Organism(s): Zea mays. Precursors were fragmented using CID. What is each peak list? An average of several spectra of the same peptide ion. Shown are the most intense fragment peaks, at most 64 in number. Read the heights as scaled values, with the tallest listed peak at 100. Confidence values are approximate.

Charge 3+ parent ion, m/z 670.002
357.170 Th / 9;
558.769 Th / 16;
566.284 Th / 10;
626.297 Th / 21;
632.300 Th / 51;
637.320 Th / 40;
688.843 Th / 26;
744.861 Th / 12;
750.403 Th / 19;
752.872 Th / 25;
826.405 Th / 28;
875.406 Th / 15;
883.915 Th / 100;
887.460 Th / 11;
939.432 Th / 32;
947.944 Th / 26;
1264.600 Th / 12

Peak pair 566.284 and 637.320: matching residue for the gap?
Gap 71.036: alanine (A), residue mass 71.037.

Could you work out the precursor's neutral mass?
The calculation (m/z − 1.00728) × 3 returns 2006.984 Da.

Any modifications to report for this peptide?
The answer is no.

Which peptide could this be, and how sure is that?
IQDFQLFDNHIAVYER
Confidence: firm

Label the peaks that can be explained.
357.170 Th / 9 b3;
558.769 Th / 16 y9++;
566.284 Th / 10 y4;
626.297 Th / 21 ?;
632.300 Th / 51 b5;
637.320 Th / 40 y5;
688.843 Th / 26 y11++;
744.861 Th / 12 ?;
750.403 Th / 19 y6;
752.872 Th / 25 y12++;
826.405 Th / 28 y13++;
875.406 Th / 15 b7-NH3;
883.915 Th / 100 y14++;
887.460 Th / 11 y7;
939.432 Th / 32 y15-NH3++;
947.944 Th / 26 y15++;
1264.600 Th / 12 ?

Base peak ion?
m/z 883.915 = y14++; the last 14 residues (DFQLFDNHIAVYER), charge 2+.